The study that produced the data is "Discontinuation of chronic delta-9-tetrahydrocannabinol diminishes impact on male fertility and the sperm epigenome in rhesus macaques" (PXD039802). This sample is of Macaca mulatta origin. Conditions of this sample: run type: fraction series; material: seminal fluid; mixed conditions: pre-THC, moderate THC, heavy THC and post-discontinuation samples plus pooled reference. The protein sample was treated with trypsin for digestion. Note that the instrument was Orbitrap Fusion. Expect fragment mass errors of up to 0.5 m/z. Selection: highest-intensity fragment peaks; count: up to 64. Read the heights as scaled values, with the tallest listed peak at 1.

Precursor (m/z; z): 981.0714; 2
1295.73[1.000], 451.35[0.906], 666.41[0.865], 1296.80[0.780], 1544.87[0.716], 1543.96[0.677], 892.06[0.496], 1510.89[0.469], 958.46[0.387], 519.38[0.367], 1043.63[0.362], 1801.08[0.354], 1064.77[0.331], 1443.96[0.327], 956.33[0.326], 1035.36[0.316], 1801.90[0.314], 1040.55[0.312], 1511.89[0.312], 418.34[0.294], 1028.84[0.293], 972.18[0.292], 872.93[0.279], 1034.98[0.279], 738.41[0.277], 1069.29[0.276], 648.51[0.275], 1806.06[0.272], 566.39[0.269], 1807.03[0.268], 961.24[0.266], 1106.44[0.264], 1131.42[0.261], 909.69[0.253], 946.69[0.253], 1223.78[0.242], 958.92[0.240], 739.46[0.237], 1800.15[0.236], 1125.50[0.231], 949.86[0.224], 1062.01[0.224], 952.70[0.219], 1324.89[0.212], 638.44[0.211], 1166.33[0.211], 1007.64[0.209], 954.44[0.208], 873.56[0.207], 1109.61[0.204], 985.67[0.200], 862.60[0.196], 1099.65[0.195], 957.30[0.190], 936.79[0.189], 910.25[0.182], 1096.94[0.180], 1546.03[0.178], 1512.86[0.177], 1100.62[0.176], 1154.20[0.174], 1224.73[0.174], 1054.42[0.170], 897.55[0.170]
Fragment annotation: y1 +K(tmtpro) at 451.35 | y2 +D at 566.39 | y4 +TA at 738.41 | y7 +DFV at 1099.65 | y9 +PV at 1295.73 | y11 +TF at 1543.96 | b1 +(tmtpro)-I at 418.34 | b2 +T at 519.38 | b3 +F at 666.41 | b5 +PV at 862.60 | b8 +DFV at 1223.78 | b9 +T at 1324.89 | b11 +AD at 1510.89 | a3 at 638.44 | b3-H2O or y9^2+ at 648.51 | prec-H2O^2+ at 972.18 | b8 isotope at 1224.73 | y9 isotope at 1296.80 | b11 isotope at 1511.89 | y11 isotope at 1544.87
Putative peptide: (tmtpro)-ITFPVDFVTADK(tmtpro)
How sure: almost certain
Not ruled out: none in contention
Modified residues: a TMTpro tag on the N-terminus and a TMTpro tag on K12; Monoisotopic mass: 1960.1167 Da; Intensity explained: 44%; Bond coverage: 8 of 11; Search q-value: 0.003; Observed mass: 1960.128 Da; Stretches of unproven order: P4-V5, D6-V8